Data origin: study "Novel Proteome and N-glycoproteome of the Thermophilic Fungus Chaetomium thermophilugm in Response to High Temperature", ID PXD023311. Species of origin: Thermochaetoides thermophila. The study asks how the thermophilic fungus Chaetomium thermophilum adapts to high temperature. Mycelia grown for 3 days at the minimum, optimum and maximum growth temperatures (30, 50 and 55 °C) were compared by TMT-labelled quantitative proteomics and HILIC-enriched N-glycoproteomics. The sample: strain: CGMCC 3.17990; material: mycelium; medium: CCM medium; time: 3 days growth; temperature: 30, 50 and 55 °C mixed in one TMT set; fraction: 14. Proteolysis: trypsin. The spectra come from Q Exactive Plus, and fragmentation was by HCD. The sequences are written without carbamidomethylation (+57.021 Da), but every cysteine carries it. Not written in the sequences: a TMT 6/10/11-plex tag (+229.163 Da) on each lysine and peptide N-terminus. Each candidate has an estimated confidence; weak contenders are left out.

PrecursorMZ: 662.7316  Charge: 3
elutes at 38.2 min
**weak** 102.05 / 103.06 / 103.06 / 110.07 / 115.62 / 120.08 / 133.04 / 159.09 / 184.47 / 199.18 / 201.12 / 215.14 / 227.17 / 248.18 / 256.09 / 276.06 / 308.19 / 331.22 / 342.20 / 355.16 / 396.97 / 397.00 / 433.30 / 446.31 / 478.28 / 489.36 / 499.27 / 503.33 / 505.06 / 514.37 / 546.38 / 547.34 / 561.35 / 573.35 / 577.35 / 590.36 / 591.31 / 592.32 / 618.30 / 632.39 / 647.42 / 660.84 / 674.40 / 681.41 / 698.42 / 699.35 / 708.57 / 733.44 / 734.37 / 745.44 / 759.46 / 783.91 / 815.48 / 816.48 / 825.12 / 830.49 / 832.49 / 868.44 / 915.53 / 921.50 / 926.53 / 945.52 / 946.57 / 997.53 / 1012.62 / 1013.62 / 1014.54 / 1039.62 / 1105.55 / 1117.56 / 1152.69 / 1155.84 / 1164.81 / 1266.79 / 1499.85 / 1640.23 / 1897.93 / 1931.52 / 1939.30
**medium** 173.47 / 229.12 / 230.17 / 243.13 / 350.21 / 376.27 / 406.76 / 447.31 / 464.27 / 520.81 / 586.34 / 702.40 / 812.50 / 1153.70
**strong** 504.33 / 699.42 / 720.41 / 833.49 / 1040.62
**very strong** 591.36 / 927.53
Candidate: LNELIDIIIESGAK
Certainty: 99%
Calculated mass: 1985.1814 Da
Matched intensity: 74%
Backbone bonds with an ion: 11 of 13
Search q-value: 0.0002
From protein: 2-nitropropane dioxygenase-like protein (CTHT_0038630, G0S8M6)
Observed mass: 1985.173 Da
Residues the ladder does not order: L1-E3
Ions assigned: y1 = 376.27 | y2 = 447.31 | y3 = 504.33 | y4 = 591.36 | y5 = 720.41 | y6 = 833.49 | y7 = 946.57 | b3 = 586.34 | b4 = 699.42 | b5 = 812.50 | b6 = 927.53 | b7 = 1040.62 | b8 = 1153.70 | b9 = 1266.79 | y4-H2O = 573.35 | y5-H2O = 702.40 | y6-H2O = 815.48 | b4-H2O = 681.41 | a7 = 1012.62 | int. LI-CO = 199.18 | int. ID-CO = 201.12 | int. EL-CO = 215.14 | int. LI = 227.17 | int. ID = 229.12 | int. EL = 243.13 | int. LID = 342.20 | Imm-E = 102.05 | whole tag = 230.17